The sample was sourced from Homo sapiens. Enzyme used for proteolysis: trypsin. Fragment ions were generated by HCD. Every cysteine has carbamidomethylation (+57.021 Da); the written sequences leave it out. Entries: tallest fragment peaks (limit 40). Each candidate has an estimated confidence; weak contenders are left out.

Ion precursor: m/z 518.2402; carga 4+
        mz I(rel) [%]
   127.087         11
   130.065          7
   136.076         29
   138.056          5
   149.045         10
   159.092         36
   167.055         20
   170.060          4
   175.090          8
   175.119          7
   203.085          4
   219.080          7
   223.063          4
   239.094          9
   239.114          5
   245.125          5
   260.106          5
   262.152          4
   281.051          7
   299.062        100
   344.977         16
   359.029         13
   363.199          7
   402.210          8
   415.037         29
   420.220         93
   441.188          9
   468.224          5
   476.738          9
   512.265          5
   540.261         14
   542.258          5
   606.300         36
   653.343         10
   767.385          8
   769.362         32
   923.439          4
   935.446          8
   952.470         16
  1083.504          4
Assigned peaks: 175.119 (y1 +R); 262.152 (y2 +S); 363.199 (y3 +T); 420.220 (y4 +G); 606.300 (y5 +W); 769.362 (y6 +Y); 203.085 (b2 +AM); 441.188 (b4 +TH); 540.261 (b5 +V); 653.343 (b6 +I); 767.385 (b7 +N); 952.470 (b9 +QG); 476.738 (b9++); 1083.504 (b10 +M); 542.258 (b10++); 245.125 (y2-NH3); 402.210 (y4-H2O); 923.439 (y8-CH4SO); 935.446 (b9-NH3); 468.224 (b9-NH3++); 175.090 (a2); 512.265 (a5); 219.080 (AM(+15.99) internal); 239.114 (TH internal); 260.106 (GMA internal); 136.076 (imm Y); 159.092 (imm W)
Putative IDs: {"AMTHVINQGMAM(+15.99)YWGTSR": "highly likely", "AMTHVINQGM(+15.99)AMYWGTSR": "less likely"}
Mods: oxidation on M12 | Formula: C88H136N26O26S3 | Explained intensity: 62% | Cleavages seen: 13 of 17 | Observed mass: 2068.932 Da | Stretches of unproven order: A1-M2, T3-H4, Q8-G9, A11-M12